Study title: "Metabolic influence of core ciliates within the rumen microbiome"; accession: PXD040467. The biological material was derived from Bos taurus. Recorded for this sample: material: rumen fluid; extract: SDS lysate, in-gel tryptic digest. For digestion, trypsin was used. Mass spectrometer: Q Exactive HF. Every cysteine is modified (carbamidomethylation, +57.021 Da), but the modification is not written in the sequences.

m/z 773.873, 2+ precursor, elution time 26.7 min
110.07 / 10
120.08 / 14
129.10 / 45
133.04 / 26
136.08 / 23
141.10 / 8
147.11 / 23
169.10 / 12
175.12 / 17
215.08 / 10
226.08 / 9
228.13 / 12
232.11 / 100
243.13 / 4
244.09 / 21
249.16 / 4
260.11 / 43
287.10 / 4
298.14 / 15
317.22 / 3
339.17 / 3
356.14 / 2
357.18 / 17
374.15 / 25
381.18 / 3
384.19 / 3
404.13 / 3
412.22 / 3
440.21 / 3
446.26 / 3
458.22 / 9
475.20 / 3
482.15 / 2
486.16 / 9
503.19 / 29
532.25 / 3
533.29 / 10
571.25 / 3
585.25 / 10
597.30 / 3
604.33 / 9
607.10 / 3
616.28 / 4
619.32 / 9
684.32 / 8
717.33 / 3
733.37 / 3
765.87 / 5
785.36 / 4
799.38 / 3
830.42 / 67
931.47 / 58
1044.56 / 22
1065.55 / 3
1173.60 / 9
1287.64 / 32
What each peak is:
147.11,y1
317.22,y3
446.26,y4
533.29,y5
604.33,y6
733.37,y7
830.42,y8
931.47,y9
1044.56,y10
1173.60,y11
1287.64,y12
260.11,b2
374.15,b3
503.19,b4
616.28,b5
717.33,b6
129.10,y1-H2O
356.14,b3-H2O
486.16,b4-NH3
133.04,a1
232.11,a2
475.20,a4
226.08,int NE-H2O
243.13,int EL
244.09,int NE
298.14,int PEA
339.17,int NEL-H2O
357.18,int NEL
458.22,int NELT
585.25,int PEASEA
Possible peptides: {"CVNELTPEASEAVK": "99%"}
Chemical formula: C64H107N17O25S
Matched intensity: 78%
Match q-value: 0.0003
Species: Bos taurus
Residues whose order the peaks leave open: C1-V2, A12-V13